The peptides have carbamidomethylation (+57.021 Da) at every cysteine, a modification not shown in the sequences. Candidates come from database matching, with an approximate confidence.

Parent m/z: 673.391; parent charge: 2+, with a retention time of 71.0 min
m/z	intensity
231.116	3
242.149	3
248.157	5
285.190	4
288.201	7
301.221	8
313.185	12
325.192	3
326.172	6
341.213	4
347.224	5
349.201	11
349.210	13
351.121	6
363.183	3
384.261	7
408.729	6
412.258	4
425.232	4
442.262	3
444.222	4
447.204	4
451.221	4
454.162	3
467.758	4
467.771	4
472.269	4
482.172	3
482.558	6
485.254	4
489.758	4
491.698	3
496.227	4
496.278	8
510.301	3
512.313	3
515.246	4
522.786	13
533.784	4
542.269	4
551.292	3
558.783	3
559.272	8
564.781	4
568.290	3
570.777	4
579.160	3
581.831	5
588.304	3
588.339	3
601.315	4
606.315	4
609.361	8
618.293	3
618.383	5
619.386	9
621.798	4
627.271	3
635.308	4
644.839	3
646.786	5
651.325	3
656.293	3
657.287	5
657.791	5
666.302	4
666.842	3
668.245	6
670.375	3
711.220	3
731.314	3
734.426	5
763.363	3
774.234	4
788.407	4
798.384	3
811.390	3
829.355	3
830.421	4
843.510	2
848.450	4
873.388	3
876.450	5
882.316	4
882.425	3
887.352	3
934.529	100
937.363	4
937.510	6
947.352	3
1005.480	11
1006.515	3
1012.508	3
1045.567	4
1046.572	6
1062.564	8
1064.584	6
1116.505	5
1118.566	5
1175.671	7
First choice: VAIQPEVLFTTK
Probability: 99%
Also possible: none close
Intensity explained: 32%; Bond coverage: 6 of 11; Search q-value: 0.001; Termini: one end was not made by the enzyme
Marked peaks:
ion	m/z
y2	248.157
int PEV	326.172
y3	349.210
a4	384.261
b4	412.258
y8(2+)	467.771
y4	496.278
y9-H2O(2+)	522.786
y10(2+)	588.339
y5	609.361
y8	934.529
y9-NH3	1045.567
y10	1175.671

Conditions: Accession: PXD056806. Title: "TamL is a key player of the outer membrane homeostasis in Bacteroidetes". The material is from Flavobacterium johnsoniae. The protease used was trypsin. Instrument used: timsTOF Pro.